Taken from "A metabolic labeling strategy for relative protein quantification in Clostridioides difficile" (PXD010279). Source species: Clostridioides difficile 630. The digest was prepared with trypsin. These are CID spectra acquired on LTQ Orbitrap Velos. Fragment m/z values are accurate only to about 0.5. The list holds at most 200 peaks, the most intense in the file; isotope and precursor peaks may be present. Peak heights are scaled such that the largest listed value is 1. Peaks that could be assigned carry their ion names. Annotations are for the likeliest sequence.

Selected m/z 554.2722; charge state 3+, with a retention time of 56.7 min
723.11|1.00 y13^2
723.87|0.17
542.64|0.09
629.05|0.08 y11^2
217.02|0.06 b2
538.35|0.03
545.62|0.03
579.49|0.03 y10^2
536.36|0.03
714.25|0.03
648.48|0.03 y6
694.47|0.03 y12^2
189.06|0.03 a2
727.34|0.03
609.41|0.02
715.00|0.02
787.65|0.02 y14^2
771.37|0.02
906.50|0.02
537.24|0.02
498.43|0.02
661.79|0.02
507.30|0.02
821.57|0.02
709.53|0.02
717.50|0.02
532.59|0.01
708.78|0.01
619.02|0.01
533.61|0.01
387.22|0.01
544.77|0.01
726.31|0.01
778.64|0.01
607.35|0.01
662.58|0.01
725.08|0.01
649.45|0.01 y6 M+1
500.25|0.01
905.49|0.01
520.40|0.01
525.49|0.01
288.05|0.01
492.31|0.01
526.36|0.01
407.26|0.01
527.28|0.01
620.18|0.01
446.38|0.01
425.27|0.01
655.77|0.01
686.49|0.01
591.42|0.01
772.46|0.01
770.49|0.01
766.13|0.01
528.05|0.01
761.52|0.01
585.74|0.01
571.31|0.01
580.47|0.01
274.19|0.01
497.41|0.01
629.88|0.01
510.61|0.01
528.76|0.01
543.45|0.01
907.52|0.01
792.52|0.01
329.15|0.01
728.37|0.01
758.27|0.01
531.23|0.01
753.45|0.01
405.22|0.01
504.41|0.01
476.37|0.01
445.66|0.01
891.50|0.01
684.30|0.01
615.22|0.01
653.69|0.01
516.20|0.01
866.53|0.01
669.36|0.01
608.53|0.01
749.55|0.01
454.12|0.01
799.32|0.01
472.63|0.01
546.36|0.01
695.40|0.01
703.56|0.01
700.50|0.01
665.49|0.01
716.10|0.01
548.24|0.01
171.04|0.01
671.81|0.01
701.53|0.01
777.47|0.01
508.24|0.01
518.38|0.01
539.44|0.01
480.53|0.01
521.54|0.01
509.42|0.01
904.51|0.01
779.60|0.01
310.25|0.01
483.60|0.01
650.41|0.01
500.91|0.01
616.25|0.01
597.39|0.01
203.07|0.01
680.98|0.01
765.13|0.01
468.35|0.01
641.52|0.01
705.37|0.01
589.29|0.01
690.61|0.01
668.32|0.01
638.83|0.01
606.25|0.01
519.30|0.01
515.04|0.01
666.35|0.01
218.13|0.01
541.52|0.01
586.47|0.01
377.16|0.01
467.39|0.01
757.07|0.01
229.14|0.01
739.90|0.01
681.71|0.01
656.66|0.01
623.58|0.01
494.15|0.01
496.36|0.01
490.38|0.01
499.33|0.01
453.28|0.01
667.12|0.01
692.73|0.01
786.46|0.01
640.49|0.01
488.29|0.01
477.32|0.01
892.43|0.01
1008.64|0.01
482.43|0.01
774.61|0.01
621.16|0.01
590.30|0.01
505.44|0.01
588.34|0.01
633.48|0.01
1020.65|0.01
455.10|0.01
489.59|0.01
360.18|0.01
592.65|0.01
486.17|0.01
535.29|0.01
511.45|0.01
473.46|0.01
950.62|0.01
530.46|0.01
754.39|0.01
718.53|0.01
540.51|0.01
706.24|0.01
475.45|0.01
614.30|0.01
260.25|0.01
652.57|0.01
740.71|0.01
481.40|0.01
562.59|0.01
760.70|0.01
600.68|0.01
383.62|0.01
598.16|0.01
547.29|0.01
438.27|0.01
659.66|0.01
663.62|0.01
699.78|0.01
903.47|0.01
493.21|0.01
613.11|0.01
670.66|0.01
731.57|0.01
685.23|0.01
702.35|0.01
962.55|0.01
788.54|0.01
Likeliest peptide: SEGMVHENEGALFLK - 0.99
Modifications: none | Precursor mass error: +1.3 ppm | Intensity explained: 44% | Bonds covered: 6 of 14 | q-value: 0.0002 | Taxon: Clostridioides difficile | Observed mass: 1659.795 Da | Residues the ladder does not order: H6-E9, G10-K15